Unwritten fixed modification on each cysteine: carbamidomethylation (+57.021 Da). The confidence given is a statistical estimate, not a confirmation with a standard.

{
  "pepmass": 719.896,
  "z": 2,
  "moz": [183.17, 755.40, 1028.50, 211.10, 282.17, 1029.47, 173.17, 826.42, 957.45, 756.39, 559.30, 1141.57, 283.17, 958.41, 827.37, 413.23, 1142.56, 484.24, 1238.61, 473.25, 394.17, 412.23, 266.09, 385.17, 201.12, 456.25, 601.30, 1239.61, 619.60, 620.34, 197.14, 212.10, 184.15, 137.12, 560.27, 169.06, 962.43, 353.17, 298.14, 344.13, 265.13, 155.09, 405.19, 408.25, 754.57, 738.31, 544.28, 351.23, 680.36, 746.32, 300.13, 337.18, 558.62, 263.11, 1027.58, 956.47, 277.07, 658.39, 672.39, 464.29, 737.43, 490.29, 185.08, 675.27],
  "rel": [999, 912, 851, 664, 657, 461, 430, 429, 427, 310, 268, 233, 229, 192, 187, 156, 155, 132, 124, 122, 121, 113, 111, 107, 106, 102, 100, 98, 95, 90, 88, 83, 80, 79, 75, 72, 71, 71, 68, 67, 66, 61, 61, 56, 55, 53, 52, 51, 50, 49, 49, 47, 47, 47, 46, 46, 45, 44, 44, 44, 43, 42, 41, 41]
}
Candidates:
1. SIPLAMAPVFEQK[Label:13C(6)15N(2)], confident, 99%
Elemental formula: C60[13C]6H107N13[15N]2O18S | Calculated mass: 1437.7781 Da | Matched intensity: 68% | Bonds covered: 11 of 12 | Protein match: Coatomer subunit gamma-2 (COPG2, Q9UBF2) | Residues: 578-590 | Precursor neutral mass: 1437.777 Da | Residues the ladder does not order: S1-I2
Fragment ions: 155.09: y1 +K[Label:13C(6)15N(2)], 283.17: y2 +Q, 412.23: y3 +E, 559.30: y4 +F, 658.39: y5 +V, 755.40: y6 +P, 826.42: y7 +A, 957.45: y8 +M, 1028.50: y9 +A, 1141.57: y10 +L, 1238.61: y11 +P, 620.34: y11^2+, 201.12: b2 +SI, 298.14: b3 +P, 1027.58: b10, 137.12: y1-H2O, 265.13: y2-H2O, 266.09: y2-NH3, 737.43: y6-H2O, 738.31: y6-NH3, 183.17: b2-H2O, 464.29: b5-H2O, 173.17: a2, 394.17: y3-H2O or b4-NH3, 560.27: y4 isotope, 756.39: y6 isotope, 827.37: y7 isotope, 958.41: y8 isotope, 1029.47: y9 isotope, 1142.56: y10 isotope, 1239.61: y11 isotope

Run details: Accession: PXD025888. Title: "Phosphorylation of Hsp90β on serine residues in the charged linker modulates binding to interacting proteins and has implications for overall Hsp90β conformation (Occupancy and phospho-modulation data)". Organism(s): Homo sapiens. Which instrument? Orbitrap Fusion. Fragment masses are of low resolution, good to about 0.5 m/z.